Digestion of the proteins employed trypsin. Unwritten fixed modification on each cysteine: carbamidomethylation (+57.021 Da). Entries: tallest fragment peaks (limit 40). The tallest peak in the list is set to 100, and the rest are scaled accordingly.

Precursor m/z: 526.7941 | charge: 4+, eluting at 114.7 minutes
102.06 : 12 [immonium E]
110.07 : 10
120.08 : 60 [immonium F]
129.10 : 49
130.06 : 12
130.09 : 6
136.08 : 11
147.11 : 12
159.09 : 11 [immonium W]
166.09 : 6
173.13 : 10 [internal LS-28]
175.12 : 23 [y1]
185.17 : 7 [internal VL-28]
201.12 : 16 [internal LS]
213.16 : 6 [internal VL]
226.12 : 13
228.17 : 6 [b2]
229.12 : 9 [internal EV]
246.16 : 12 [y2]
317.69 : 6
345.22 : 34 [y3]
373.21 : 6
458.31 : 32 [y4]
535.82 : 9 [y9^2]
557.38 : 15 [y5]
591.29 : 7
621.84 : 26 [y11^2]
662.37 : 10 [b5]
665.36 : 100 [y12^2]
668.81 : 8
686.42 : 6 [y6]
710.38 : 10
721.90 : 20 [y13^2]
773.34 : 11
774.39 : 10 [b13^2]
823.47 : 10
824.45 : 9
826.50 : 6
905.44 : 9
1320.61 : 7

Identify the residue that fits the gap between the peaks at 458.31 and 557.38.
The residue matching the gap of 99.07 is valine (V), residue mass 99.07.

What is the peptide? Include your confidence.
VKWTFLSGDREVEVLVAR
Reliability: high

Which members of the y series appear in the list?
y1, y2, y3, y4, y5, y6, y9, y11, y12 and y13.

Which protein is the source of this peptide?
Brevican core protein (Bcan, Q61361), residues 76 to 93.

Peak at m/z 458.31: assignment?
At m/z 458.31: y4, corresponding to the last 4 residues (LVAR), charge 1+.

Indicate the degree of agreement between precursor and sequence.
The m/z should be 526.7942 in theory, so the error is -0.2 ppm.